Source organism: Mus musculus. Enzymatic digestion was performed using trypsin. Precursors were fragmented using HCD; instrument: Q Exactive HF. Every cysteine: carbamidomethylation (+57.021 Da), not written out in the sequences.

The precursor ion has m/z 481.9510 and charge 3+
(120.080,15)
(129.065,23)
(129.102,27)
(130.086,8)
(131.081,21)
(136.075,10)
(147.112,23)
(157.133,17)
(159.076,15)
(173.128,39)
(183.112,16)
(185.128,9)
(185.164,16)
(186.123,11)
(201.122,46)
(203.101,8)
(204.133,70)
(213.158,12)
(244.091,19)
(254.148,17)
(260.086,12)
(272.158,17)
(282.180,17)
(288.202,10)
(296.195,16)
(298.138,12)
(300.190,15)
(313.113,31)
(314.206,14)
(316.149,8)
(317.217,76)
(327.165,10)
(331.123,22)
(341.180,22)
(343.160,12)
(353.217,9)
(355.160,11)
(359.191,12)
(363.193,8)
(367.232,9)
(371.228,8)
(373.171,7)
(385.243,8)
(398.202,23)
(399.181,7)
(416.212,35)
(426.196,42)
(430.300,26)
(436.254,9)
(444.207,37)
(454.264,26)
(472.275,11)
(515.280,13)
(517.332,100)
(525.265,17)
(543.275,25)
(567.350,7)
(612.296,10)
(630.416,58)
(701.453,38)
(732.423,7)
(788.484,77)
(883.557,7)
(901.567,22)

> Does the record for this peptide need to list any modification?
No, none to report.

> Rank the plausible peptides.
AGDSIVLSAISILGK (0.99)

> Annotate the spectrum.
147.112 y1; 204.133 y2; 317.217 y3; 430.300 y4; 517.332 y5; 630.416 y6; 701.453 y7; 788.484 y8; 901.567 y9; 129.065 b2; 244.091 b3; 331.123 b4; 444.207 b5; 543.275 b6; 129.102 y1-H2O; 130.086 y1-NH3; 186.123 y2-H2O; 300.190 y3-NH3; 883.557 y9-H2O; 313.113 b4-H2O; 426.196 b5-H2O; 525.265 b6-H2O; 416.212 a5; 515.280 a6; 131.081 SA-CO internal; 157.133 AI-CO internal; 159.076 SA internal; 173.128 SI-CO internal; 183.112 SI-H2O internal; 185.128 AI internal; 185.164 IV-CO internal; 201.122 SI internal; 213.158 IV internal; 254.148 LSA-H2O internal; 260.086 GDS internal; 272.158 LSA internal; 296.195 ISI-H2O internal; 298.138 DSI-H2O internal; 314.206 ISI internal; 316.149 DSI internal; 359.191 SAIS internal; 371.228 VLSA internal; 373.171 GDSI internal; 385.243 LSAI internal

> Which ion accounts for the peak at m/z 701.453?
The annotation at m/z 701.453 is y7, which stands for the last 7 residues (AISILGK), charge 1+.